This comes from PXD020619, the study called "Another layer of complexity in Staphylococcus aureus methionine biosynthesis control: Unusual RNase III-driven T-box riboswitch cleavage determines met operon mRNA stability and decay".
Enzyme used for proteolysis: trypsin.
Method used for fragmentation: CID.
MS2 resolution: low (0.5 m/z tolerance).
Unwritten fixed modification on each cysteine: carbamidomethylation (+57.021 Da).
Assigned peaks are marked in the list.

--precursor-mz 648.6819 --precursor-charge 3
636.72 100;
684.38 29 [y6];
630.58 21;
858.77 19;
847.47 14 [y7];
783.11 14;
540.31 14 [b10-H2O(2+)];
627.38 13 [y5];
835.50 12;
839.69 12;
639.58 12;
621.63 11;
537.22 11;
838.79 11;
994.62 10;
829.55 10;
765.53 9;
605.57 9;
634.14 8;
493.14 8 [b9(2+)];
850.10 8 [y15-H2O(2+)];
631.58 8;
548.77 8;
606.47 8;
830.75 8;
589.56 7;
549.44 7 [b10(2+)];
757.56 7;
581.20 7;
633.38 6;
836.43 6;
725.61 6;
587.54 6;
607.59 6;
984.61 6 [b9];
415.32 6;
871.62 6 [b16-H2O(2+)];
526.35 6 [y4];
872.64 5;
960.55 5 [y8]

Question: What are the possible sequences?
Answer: QVSVGK(+8)DVYLYGTINNR(+10) - firm

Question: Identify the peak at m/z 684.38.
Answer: m/z 684.38 is labelled y6, which refers to the last 6 residues (GTINNR), charge 1+.

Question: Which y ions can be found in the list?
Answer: y4, y5, y6, y7 and y8.

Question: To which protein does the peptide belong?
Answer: Bifunctional autolysin (atl, P0C5Z8), residues 905 to 921; the same sequence is also encoded elsewhere (other genes: 17).

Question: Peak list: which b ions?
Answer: b9 and b10.